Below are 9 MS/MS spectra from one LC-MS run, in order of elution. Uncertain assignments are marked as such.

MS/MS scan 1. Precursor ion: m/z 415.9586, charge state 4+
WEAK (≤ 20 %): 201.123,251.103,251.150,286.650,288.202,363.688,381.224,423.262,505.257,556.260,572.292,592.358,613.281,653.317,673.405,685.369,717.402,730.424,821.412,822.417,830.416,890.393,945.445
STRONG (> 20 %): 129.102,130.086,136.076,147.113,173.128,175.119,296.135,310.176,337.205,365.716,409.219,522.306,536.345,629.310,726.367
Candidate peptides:
  GGPMRGGPGPAPGPYHR: 90%
Mods: none | Molecular formula: C72H109N25O19S | Protein match: Serine/threonine-protein phosphatase 1 regulatory subunit 10 (Ppp1r10, Q80W00) | Order not fixed by the main ion series: G1-G6, P8-A11, P14-H16
Peaks accounted for:
136.076  imm(Y)
175.119  y_1
726.367  y_6
629.310  y_5
363.688  y_6 2+
572.292  y_4
556.260  b_6
286.650  y_4 2+
613.281  b_7

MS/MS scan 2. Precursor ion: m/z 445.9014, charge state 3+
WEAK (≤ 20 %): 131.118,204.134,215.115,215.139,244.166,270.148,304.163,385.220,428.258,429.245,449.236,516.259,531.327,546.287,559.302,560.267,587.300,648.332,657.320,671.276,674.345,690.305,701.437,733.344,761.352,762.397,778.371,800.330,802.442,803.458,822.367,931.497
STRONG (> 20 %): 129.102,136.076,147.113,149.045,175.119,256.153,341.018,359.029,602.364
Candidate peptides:
  LQYEKQIEER: 99%
Mods: none | Molecular formula: C58H94N16O20 | Protein match: MAP7 domain-containing protein 2 (Map7d2, A2AG50) | Order not fixed by the main ion series: L1-Y3, I7-E8
Peaks accounted for:
175.119  y_1
136.076  imm(Y)
674.345  y_5
304.163  y_2
546.287  y_4
802.442  y_6
657.320  y_5-NH3
931.497  y_7

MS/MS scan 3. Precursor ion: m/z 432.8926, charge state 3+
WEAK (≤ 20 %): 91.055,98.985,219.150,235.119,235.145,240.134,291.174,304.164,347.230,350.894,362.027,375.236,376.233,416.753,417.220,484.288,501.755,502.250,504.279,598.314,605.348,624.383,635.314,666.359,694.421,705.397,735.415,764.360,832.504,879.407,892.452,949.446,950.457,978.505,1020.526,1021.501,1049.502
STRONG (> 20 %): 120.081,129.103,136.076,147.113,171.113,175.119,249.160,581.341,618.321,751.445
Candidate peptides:
  YIQKEMESLR: 99%
Mods: none | Molecular formula: C56H93N15O18S | Protein match: Serine-protein kinase ATM (Atm, Q62388) | Order not fixed by the main ion series: Y1-I2, S8-L9
Peaks accounted for:
136.076  imm(Y)
249.160  a_2
175.119  y_1
502.250  y_8-NH3 2+
501.755  y_8-H2O 2+
764.360  y_6
375.236  y_3
504.279  y_4
635.314  y_5
892.452  y_7
1020.526  y_8
Probably co-isolated: IGLPHSIK, 2+, precursor 432.77. Ions: y_1 147.113, b_2 171.113, y_3 347.230, y_4 484.288, y_5 581.341, y_6 694.421, y_7 751.445

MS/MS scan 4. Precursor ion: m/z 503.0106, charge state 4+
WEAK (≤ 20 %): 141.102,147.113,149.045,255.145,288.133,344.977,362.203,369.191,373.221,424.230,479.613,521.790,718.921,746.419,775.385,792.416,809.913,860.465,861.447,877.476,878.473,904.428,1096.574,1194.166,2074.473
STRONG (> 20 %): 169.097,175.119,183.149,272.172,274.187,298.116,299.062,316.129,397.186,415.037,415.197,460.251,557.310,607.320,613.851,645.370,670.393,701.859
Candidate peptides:
  DVREFRKPEASSFSTPR: 90%
Mods: none | Molecular formula: C87H137N27O28 | Protein match: Ribosomal L1 domain-containing protein 1 (Rsl1d1, Q3TLJ3) | Order not fixed by the main ion series: D1-S12
Peaks accounted for:
460.251  y_4
272.172  y_2
175.119  y_1
607.320  y_5
701.859  b_12 2+
373.221  y_3
255.145  y_2-NH3
775.385  b_13 2+
Probably co-isolated: RFLLDTNK, 2+, precursor 503.79. Ions: y_1 147.113, y_3 362.203, b_5 645.370, b_6 746.419, b_7 860.465

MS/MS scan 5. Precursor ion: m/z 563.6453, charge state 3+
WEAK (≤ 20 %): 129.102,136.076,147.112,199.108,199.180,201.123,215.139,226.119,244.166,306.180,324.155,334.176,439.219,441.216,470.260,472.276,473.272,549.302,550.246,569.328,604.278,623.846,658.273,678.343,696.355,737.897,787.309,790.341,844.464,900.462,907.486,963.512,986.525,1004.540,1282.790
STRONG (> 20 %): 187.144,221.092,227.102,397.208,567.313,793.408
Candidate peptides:
  TLDLNKPGLYTPQTK: 90%
Mods: none | Molecular formula: C76H125N19O24 | Protein match: Kinetochore protein NDC80 homolog (Ndc80, Q9D0F1) | Order not fixed by the main ion series: T1-L2, D3-L4, N5-K6, G8-T11, P12-T14
Peaks accounted for:
187.144  a_2
136.076  imm(Y)
129.102  y_1-H2O
1004.540  y_9
473.272  y_4
215.139  b_2
737.897  y_13 2+
147.112  y_1
549.302  b_10-H2O 2+
907.486  y_8
623.846  y_11 2+
986.525  y_9-H2O
Probably co-isolated: YGIPEPPEPK, 2+, precursor 563.79. Ions: b_2 221.092, y_2 244.166, b_3 334.176, y_4 470.260, y_5 567.313, y_6 696.355, y_7 793.408, y_9 963.512

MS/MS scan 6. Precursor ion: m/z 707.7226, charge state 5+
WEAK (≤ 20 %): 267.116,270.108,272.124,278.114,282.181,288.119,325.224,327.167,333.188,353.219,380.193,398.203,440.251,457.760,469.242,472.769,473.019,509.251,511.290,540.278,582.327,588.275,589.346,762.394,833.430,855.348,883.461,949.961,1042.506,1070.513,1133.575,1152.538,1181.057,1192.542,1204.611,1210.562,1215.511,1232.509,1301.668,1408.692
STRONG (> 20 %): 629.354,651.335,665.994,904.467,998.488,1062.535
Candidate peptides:
  AEAENNSGVESSGYGSPGPTWDRGANLKDYYSR: 60%
Peaks accounted for:
665.994  y_17 3+
998.488  y_17 2+
949.961  y_16 2+
1070.513  y_19 2+
588.275  y_4
855.348  b_9-NH3
272.124  b_3
278.114  internal-GYG
1232.509  b_13
Probably co-isolated: IPAASAAAMNLASAR, 2+, precursor 707.88. Ions: b_3 282.181, y_3 333.188, b_4 353.219, b_5 440.251, b_6 511.290, b_7 582.327, y_7 762.394, y_8 833.430, y_9 904.467, y_11 1062.535, y_12 1133.575, y_13 1204.611, y_14 1301.668

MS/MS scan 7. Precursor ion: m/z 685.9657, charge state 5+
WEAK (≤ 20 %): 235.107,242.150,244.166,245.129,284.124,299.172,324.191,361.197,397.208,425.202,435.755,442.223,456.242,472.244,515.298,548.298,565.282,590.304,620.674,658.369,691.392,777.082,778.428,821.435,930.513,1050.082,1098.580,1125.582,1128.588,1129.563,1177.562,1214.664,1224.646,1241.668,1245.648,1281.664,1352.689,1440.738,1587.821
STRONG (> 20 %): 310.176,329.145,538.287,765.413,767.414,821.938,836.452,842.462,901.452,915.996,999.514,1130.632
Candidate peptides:
  DNVILSDIRKPPAHVFHSGPFVYANILDYK: 90%
Mods: none | Molecular formula: C160H241N41O43 | Protein match: L-threonine 3-dehydrogenase, mitochondrial (Tdh, Q8K3F7) | Order not fixed by the main ion series: D1-V3, I4-P20, N25-I26, Y29-K30
Peaks accounted for:
999.514  y_8
836.452  y_7
765.413  y_6
310.176  y_2
538.287  y_4
329.145  b_3
425.202  y_3
1098.580  y_9
299.172  internal-ANI
1245.648  y_10
456.242  internal-NILD

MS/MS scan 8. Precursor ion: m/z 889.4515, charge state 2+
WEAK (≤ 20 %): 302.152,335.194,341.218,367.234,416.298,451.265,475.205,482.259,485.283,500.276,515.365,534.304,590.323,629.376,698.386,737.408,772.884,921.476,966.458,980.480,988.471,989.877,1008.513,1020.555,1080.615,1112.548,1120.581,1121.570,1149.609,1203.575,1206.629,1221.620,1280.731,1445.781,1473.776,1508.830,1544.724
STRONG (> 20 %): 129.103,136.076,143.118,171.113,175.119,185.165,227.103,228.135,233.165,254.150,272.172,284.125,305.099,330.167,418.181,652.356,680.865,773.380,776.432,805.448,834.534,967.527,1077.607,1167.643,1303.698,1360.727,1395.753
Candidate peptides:
  [+42.0106]-MMLGPEGGEGYVVKLR: 99%
Mods: acetylation on the N-terminus | Molecular formula: C78H128N20O23S2 | Protein match: Heterogeneous nuclear ribonucleoprotein F (Hnrnpf, Q9Z2X1) | Order not fixed by the main ion series: M1-M2, P5-E6, G7-V12, K14-L15
Peaks accounted for:
305.099  b_2
136.076  imm(Y)
1360.727  y_13
175.119  y_1
680.865  y_13 2+
652.356  y_12 2+
1303.698  y_12
1077.607  y_10
418.181  b_3
284.125  internal-GPE
737.408  y_14 2+
416.298  y_3
475.205  b_4
515.365  y_4
302.152  internal-MLG

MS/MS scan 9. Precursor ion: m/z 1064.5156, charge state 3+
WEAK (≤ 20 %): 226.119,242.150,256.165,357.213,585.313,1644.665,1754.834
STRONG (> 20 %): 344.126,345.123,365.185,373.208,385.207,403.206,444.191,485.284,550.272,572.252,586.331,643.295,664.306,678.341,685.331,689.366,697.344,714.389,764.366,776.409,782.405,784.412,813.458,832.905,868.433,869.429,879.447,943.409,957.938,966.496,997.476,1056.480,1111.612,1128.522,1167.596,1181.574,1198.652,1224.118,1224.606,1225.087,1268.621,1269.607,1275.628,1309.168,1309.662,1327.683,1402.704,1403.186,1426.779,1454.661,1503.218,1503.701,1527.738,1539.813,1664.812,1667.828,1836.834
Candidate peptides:
  SIPMRPADEMKVGDPLGESGGPVLDFMSMK: 90%
Mods: none | Molecular formula: C137H223N35O44S4 | Protein match: Bromodomain-containing protein 9 (Brd9, Q3UQU0) | Order not fixed by the main ion series: S1-R5, P6-D8, K11-V12, G13-D14, P15-L16, G17-E18, G20-D25, F26-M27, S28-K30
Peaks accounted for:
764.366  b_14 2+
1527.738  b_14
1664.812  y_16
1454.661  y_14
832.905  y_16 2+
1268.621  y_12
643.295  y_5
1181.574  y_11
869.429  b_16 2+
868.433  b_8
1128.522  b_10
678.341  b_12 2+
1836.834  y_18
365.185  y_3
997.476  b_9
585.313  b_5

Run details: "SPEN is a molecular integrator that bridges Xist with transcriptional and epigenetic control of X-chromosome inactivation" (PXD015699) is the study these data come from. Sample from Mus musculus. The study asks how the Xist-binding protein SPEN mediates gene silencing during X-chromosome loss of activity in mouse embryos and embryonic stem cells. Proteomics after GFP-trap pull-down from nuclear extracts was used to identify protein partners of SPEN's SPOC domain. The protease used was trypsin. Acquisition: HCD on Q Exactive HF-X.